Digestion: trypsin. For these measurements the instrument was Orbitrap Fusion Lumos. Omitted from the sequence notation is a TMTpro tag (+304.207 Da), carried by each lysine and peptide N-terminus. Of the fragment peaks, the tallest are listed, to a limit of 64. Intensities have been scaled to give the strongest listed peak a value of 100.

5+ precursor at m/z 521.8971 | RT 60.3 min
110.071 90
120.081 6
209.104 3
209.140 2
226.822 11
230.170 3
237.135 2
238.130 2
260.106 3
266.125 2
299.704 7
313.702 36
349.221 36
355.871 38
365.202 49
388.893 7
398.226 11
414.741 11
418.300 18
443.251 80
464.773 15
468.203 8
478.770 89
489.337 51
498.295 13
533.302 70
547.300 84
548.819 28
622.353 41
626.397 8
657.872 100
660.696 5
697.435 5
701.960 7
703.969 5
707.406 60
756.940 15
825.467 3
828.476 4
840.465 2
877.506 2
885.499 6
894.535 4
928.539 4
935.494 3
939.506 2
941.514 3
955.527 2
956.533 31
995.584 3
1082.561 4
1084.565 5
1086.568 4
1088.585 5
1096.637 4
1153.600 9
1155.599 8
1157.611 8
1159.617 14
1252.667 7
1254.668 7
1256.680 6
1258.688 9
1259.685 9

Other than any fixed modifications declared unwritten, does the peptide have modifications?
Negative.

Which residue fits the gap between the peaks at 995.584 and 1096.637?
The separation is 101.053, consistent with threonine (T) at residue mass 101.048.

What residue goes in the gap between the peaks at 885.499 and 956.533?
The spacing comes out at 71.034. That corresponds to alanine (A), residue mass 71.037.

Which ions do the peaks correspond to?
y3+++ = 226.822 | y5 = 894.535 | y6 = 995.584 | y6++ = 498.295 | y7 = 1096.637 | y7++ = 548.819 | y8++ = 622.353 | y9++ = 657.872 | y10++ = 707.406 | y11++ = 756.940 | y12++ = 825.467 | y16+++ = 660.696 | b1 = 418.300 | b2 = 489.337 | b3 = 626.397 | b3++ = 313.702 | b4 = 697.435 | b4++ = 349.221 | b5 = 828.476 | b5++ = 414.741 | b6 = 885.499 | b6++ = 443.251 | b7 = 956.533 | b7++ = 478.770 | b8++ = 547.300 | b8+++ = 365.202 | b9+++ = 398.226 | y5-NH3 = 877.506 | a7 = 928.539 | int. AH = 209.104 | int. HV-CO = 209.140 | int. HV = 237.135 | int. AMG = 260.106 | int. GAH = 266.125 | Imm-H = 110.071 | Imm-F = 120.081

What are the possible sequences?
LAHAMGAHVVAFTTSEAKR 99%

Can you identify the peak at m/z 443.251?
Identity of m/z 443.251: b6++ - the first 6 residues (LAHAMG), charge 2+.